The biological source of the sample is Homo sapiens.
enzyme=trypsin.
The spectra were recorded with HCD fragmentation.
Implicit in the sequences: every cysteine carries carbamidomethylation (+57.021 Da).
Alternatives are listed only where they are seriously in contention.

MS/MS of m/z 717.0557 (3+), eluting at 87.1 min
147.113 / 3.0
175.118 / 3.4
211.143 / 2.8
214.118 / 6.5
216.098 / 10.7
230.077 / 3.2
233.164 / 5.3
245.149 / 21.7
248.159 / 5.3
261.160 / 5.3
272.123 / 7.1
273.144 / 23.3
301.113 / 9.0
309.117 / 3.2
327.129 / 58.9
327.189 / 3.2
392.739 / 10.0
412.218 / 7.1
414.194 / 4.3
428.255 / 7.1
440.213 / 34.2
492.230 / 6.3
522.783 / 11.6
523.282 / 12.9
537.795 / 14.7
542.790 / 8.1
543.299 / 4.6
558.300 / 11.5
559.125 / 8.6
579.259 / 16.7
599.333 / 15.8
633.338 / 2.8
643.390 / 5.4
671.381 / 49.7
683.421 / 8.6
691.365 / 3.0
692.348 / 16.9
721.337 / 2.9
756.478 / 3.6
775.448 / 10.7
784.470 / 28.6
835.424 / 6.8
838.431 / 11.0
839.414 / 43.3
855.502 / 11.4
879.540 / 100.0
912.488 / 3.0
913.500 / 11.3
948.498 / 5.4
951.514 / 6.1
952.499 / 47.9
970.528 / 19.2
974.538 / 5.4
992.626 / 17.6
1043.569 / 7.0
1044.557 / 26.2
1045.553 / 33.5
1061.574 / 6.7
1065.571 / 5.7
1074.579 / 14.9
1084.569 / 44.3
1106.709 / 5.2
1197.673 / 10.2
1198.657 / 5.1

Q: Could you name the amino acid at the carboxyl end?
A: It is lysine (K).

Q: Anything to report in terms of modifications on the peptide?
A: Yes, the peptide has deamidation on Q17.

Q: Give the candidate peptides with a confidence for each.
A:
#1 RQATTIIADNIIFLSDQ(deam)TK | 99%

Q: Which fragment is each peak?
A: 671.381 (b6); 952.499 (y8); 1084.569 (b10); 839.414 (y7); 784.470 (b7); 970.528 (b9); 692.348 (y6); 579.259 (y5); 599.333 (b11(2+)); 558.300 (b5); 855.502 (b8); 838.431 (y15-NH3(2+)); 1197.673 (b11); 392.739 (b7(2+)); 301.113 (ADN internal); 542.790 (b10(2+)); 428.255 (b8(2+)); 492.230 (y4); 951.514 (b17(2+)); 1065.571 (y9); 643.390 (a6); 261.160 (IF internal); 233.164 (IF-CO internal); 248.159 (y2); 756.478 (a7); 230.077 (DN internal); 327.189 (b6-H2O(2+)); 147.113 (y1)

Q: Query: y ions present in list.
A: y1, y2, y4, y5, y6, y7, y8 and y9.

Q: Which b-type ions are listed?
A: b5, b6, b7, b8, b9, b10, b11 and b17.

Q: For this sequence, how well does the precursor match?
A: From the calculated m/z, 717.0548, an error of +1.2 ppm follows.

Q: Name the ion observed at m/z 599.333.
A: The ion b11(2+) gives the peak at m/z 599.333; it corresponds to the first 11 residues (RQATTIIADNI), charge 2+.